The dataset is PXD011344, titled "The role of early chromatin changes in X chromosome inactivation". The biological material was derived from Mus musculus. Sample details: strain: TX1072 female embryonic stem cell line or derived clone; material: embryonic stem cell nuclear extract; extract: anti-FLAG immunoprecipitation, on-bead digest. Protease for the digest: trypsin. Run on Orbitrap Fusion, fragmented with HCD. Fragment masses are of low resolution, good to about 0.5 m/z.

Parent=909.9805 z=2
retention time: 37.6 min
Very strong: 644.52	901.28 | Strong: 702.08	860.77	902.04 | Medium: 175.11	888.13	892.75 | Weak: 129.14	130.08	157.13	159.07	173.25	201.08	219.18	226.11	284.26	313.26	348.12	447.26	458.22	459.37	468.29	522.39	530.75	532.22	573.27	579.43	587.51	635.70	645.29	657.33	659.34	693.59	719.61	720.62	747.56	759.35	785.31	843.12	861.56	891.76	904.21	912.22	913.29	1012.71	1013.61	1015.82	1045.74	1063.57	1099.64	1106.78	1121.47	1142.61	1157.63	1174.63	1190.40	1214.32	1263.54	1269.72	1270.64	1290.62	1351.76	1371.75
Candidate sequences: {"LSTDDLNSLIAHAHRR": "99%"}
Calculated monoisotopic mass: 1817.9496 Da | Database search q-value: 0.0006 | From protein: MICOS complex subunit Mic60 (Immt, Q8CAQ8) | Protein positions: 395-410 | Organism: Mus musculus | Measured neutral mass: 1817.946 Da | Order not shown by the fragments: L1-S2, T3-D4, S8-L9, A11-A13, H14-R15
Fragment annotation: 157.13 -> y1-H2O, 173.25 -> a2, 175.11 -> y1, 201.08 -> b2, 284.26 -> b3-H2O, 313.26 -> y2-H2O, 468.29 -> y3, 532.22 -> b5, 644.52 -> y11^2, 659.34 -> y5-NH3, 702.08 -> y12^2, 747.56 -> y6, 759.35 -> b7, 860.77 -> y7, 901.28 -> parent-H2O^2, 1157.63 -> y10-NH3, 1174.63 -> y10, 1263.54 -> b12-NH3, 1269.72 -> y11-H2O, 1270.64 -> y11-NH3, 1351.76 -> b13